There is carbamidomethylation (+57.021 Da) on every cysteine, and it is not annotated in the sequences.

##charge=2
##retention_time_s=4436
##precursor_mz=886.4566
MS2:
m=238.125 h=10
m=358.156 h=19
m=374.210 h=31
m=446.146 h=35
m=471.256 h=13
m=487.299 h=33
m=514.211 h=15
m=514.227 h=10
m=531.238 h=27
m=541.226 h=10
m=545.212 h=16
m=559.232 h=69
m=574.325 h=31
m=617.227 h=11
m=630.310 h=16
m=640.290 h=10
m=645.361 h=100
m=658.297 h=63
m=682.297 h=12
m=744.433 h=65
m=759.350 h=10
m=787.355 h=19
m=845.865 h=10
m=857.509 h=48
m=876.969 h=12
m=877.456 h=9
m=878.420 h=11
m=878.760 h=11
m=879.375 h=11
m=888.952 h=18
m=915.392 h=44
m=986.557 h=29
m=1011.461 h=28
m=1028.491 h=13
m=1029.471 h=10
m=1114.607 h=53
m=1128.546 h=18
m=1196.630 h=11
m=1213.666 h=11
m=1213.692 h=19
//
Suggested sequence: SNDEIVQELVASIQAR (high)
Mods: none | Elemental formula: C74H126N22O28 | Intensity explained: 75% | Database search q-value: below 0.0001 | Neutral mass: 1770.899 Da
What each peak is:
| m/z | ion |
|---|---|
| 374.210 | y_3 |
| 487.299 | y_4 |
| 574.325 | y_5 |
| 645.361 | y_6 |
| 744.433 | y_7 |
| 857.509 | y_8 |
| 986.557 | y_9 |
| 1114.607 | y_10 |
| 1213.692 | y_11 |
| 446.146 | b_4 |
| 559.232 | b_5 |
| 658.297 | b_6 |
| 915.392 | b_8 |
| 1028.491 | b_9 |
| 1196.630 | y_11-NH3 |
| 541.226 | b_5-H2O |
| 640.290 | b_6-H2O |
| 1011.461 | b_9-NH3 |
| 531.238 | a_5 |
| 877.456 | parent-H2O++ |
| 358.156 | internal DEI |

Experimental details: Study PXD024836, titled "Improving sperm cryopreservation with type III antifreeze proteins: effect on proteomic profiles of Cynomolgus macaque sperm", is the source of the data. Protease for the digest: trypsin. Data were collected on timsTOF Pro.